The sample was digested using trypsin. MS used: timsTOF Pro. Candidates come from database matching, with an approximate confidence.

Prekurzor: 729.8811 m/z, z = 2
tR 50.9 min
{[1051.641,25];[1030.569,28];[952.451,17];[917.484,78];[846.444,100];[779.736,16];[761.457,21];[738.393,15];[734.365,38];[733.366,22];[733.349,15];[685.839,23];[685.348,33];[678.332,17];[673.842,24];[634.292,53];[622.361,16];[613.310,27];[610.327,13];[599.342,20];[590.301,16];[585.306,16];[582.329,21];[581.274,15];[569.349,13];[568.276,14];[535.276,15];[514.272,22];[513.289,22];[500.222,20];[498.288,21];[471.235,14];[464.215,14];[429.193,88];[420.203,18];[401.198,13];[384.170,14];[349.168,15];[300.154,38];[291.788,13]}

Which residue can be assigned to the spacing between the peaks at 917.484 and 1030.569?
Here the gap is 113.085, a match for leucine or isoleucine (L/I) with its residue mass of 113.084.

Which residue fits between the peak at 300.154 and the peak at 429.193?
The spacing comes out at 129.039. That corresponds to glutamate (E), residue mass 129.043.

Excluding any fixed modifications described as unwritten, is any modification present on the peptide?
No reportable modification.

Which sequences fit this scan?
1) LADELALVDVASDK (99%)

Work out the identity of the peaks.
300.154 = b3, 349.168 = y3, 401.198 = a4, 420.203 = y4, 429.193 = b4, 613.310 = b6, 634.292 = y6, 733.366 = y7, 846.444 = y8, 917.484 = y9, 1030.569 = y10

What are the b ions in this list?
b3, b4 and b6.